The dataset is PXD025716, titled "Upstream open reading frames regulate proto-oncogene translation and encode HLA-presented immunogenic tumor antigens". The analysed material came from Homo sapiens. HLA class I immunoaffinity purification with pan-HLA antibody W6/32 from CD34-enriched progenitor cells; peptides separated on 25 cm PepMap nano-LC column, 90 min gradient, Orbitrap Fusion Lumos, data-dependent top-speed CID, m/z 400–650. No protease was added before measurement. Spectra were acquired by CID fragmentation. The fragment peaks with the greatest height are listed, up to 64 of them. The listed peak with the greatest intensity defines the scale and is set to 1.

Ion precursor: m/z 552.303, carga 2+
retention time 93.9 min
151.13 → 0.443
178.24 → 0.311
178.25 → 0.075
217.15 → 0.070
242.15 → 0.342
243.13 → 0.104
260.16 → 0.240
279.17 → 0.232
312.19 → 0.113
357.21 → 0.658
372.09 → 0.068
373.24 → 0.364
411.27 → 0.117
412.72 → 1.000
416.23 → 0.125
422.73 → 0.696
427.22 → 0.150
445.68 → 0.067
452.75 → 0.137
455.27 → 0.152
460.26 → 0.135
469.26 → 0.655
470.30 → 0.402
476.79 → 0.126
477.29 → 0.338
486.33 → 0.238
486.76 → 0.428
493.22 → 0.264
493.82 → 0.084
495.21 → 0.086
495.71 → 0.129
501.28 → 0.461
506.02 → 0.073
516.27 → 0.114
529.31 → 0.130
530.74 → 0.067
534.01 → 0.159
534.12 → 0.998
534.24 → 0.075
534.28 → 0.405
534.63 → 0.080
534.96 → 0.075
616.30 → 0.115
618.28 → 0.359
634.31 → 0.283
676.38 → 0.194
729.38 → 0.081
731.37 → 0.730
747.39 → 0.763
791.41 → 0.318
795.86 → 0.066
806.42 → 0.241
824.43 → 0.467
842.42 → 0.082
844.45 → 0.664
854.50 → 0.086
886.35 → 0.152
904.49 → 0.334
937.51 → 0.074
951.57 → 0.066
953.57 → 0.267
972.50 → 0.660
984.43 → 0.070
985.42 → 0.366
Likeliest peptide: ELLDYLPQL
Assignment confidence: 95%
Other possibilities: ELVEYLPQL (5%)
Another sequence also explains some of the peaks.
Cleavages seen: 5 of 8
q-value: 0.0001
Protein: Phosphatidylinositol 4-phosphate 3-kinase C2 domain-containing subunit beta (PIK3C2B, O00750)
Residues: 914-922
Organism: Homo sapiens
Observed mass: 1102.591 Da
Fragment assignments (first sequence): 242.15 [y2-H2O], 243.13 [b2], 260.16 [y2], 357.21 [y3], 470.30 [y4], 616.30 [b5-H2O], 634.31 [b5], 729.38 [b6-H2O], 731.37 [y6-NH3], 747.39 [b6], 844.45 [b7], 972.50 [b8]
Likely interfering peptide: TPLDFLHIF (2+, m/z 551.80): 279.17 [y2], 312.19 [b3], 416.23 [y3], 427.22 [b4], 676.38 [y5], 791.41 [y6], 824.43 [b7], 904.49 [y7], 937.51 [b8]